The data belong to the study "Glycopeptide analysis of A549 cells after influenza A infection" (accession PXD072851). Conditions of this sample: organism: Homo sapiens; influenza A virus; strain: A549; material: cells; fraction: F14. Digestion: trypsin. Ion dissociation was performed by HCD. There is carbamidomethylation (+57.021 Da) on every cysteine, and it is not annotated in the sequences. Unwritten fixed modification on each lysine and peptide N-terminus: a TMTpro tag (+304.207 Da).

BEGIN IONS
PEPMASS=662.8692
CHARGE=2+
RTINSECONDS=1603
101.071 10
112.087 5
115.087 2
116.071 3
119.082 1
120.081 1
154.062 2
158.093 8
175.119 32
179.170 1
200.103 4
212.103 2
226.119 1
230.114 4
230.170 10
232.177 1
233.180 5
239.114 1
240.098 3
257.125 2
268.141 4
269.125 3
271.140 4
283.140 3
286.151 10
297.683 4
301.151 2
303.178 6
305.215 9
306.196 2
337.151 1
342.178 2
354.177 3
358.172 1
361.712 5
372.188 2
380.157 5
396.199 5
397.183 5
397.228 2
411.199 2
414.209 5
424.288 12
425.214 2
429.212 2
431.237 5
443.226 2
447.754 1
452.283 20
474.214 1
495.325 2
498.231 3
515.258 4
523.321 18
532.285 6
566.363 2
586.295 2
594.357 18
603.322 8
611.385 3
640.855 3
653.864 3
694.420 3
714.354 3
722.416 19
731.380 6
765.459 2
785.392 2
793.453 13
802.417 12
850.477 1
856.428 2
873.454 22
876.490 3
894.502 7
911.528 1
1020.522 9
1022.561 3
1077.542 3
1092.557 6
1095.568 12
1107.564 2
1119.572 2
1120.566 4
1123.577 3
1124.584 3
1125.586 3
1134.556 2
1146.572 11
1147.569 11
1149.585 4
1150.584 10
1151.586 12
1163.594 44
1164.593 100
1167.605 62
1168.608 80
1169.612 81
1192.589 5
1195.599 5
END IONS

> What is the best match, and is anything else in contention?
#1 FAAQATQQR, probability 99%

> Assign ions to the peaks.
175.119 y1 | 303.178 y2 | 431.237 y3 | 532.285 y4 | 603.322 y5 | 731.380 y6 | 802.417 y7 | 873.454 y8 | 452.283 b1 | 523.321 b2 | 594.357 b3 | 722.416 b4 | 793.453 b5 | 894.502 b6 | 1022.561 b7 | 158.093 y1-NH3 | 286.151 y2-NH3 | 414.209 y3-NH3 | 515.258 y4-NH3 | 586.295 y5-NH3 | 714.354 y6-NH3 | 785.392 y7-NH3 | 856.428 y8-NH3 | 876.490 b6-H2O | 424.288 a1 | 495.325 a2 | 566.363 a3 | 694.420 a4 | 765.459 a5 | 653.864 p-H2O 2+ | 271.140 int(AAQ) | 283.140 int(QAT-H2O) | 301.151 int(QAT) | 342.178 int(AAQA) | 358.172 int(TQQ) | 372.188 int(AQAT) | 429.212 int(QATQ) | 101.071 Q immonium | 112.087 R-NH3 immonium | 120.081 F immonium | 305.215 whole tag

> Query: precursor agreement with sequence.
m/z calculated: 662.8683. Resulting error: +1.4 ppm.

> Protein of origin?
Copine-2 (CPNE2, Q96FN4, Homo sapiens), residues 423 to 431.

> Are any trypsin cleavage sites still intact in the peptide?
No missed sites.

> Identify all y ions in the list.
y1, y2, y3, y4, y5, y6, y7 and y8.